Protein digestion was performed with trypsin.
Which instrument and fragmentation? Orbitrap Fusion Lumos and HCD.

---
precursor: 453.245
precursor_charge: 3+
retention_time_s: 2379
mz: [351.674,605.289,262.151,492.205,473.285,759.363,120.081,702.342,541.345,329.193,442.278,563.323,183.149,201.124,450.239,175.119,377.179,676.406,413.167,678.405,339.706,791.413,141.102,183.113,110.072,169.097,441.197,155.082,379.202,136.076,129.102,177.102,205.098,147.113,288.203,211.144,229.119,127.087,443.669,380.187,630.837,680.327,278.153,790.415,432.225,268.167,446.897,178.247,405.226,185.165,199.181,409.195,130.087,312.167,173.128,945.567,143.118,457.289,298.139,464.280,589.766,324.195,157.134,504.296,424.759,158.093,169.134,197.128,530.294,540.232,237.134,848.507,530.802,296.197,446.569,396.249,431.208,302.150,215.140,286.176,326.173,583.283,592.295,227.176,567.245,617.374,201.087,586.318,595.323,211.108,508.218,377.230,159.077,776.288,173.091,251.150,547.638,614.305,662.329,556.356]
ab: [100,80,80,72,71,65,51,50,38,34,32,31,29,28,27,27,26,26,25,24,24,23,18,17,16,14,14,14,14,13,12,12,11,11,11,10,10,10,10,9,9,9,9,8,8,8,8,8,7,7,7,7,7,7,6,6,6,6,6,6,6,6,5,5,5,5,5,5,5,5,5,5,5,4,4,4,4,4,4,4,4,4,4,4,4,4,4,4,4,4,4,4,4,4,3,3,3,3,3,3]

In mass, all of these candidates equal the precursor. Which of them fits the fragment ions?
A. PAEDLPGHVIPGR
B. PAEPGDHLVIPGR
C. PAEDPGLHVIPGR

Option: C; peptide: PAEDPGLHVIPGR. Matching the b and y ions to the spectrum gives 16 for A, 12 for B and 20 for C.

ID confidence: 0.99
What each peak is: 110.07: Imm-H, 141.10: a2, 158.09: y1-NH3, 169.10: b2, 175.12: y1, 268.17: int(PGL), 298.14: b3, 312.17: y3-NH3, 329.19: y3, 339.71: y6++, 396.25: y7++, 405.23: int(PGLH), 409.20: b8++, 413.17: b4, 424.76: y8++, 442.28: y4, 473.29: y9++, 492.21: b5-H2O, 504.30: int(PGLHV), 530.80: y10++, 541.35: y5, 567.25: b6, 586.32: y11-H2O++, 595.32: y11++, 617.37: int(PGLHVI), 630.84: y12++, 678.41: y6, 680.33: b7, 848.51: y8, 945.57: y9